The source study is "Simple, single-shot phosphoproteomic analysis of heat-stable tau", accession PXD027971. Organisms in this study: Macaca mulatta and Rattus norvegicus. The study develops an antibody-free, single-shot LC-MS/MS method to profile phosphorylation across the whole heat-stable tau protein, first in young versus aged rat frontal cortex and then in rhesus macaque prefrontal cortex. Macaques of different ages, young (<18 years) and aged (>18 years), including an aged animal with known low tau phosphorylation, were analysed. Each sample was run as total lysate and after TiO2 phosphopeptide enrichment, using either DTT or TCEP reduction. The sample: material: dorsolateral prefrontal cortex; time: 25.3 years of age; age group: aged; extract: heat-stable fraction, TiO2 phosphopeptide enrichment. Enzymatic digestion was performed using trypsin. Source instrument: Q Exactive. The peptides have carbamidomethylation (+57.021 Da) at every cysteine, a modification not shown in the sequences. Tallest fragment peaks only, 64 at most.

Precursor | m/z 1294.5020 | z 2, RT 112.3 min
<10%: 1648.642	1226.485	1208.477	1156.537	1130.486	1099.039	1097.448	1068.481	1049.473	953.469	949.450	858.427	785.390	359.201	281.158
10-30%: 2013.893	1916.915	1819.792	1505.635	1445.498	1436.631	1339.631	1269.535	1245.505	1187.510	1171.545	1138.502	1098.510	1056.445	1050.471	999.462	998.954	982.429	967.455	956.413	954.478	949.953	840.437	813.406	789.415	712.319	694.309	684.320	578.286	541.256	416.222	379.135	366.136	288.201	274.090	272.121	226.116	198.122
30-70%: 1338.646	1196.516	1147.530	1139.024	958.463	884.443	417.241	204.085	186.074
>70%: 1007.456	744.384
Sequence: S(ph)KT(ph)PPSNLS(ph)PIEDAS(ph)PTEELR (prob. 98%)
Theoretical neutral mass: 2586.9934 Da
Mass error: -1.5 ppm
Intensity explained: 41%
Cleavages seen: 8 of 20
Precursor neutral mass: 2586.989 Da
Order taken from the database: S1-T3, P4-S9, P10-I11, A14-S15, P16-E18, L20-R21
Explained peaks:
- 198.122: b2-98
- 288.201: y2
- 379.135: b3-98
- 417.241: y3
- 744.384: y6
- 813.406: y7-98
- 884.443: y8-98
- 982.429: y8
- 999.462: y9-98
- 1007.456: y18-98^2
- 1056.445: y18^2
- 1097.448: y9
- 1208.477: y10-18
- 1226.485: y10
- 1245.505: parent-98^2
- 1338.646: y12-98
- 1436.631: y12
- 1505.635: y13-98
- 1819.792: y16-98
- 2013.893: y18-98